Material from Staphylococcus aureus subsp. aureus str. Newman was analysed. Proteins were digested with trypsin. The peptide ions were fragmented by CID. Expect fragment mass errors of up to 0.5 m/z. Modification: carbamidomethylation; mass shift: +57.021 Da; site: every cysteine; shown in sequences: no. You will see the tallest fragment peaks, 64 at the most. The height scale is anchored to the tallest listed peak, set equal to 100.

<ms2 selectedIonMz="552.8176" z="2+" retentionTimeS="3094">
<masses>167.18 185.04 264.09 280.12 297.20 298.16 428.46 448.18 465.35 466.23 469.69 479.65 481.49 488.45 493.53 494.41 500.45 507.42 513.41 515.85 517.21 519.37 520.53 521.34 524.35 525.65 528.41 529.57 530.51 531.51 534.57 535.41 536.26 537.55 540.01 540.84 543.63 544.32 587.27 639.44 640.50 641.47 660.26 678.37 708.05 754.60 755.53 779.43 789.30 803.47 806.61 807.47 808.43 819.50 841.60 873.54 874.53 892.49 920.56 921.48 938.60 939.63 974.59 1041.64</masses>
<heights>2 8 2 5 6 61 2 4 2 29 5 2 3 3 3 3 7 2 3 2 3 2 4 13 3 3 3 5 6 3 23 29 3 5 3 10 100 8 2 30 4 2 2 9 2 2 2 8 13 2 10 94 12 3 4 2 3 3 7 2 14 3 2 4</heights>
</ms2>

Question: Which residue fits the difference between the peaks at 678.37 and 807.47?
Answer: The residue mass of glutamate (E) is 129.04, which matches the gap of 129.10.

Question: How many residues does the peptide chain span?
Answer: The peptide is 9 residues long.

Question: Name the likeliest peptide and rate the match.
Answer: R[+10.0083]PSDVLEIR[+10.0083]
Confidence in the match: 99%
Alternatives: none

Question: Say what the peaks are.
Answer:
mz,ion
543.63,precursor-H2O++
807.47,b7+
298.16,y2+
639.44,y5+
466.23,b4+
938.60,y8+
789.30,b7-H2O+
808.43,b7+ isotope
678.37,b6+
779.43,a7+
640.50,y5+ isotope
448.18,b4-H2O+
892.49,a8+
939.63,y8+ isotope
264.09,b2+
167.18,y1-H2O+

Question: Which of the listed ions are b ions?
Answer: b2, b4, b6 and b7.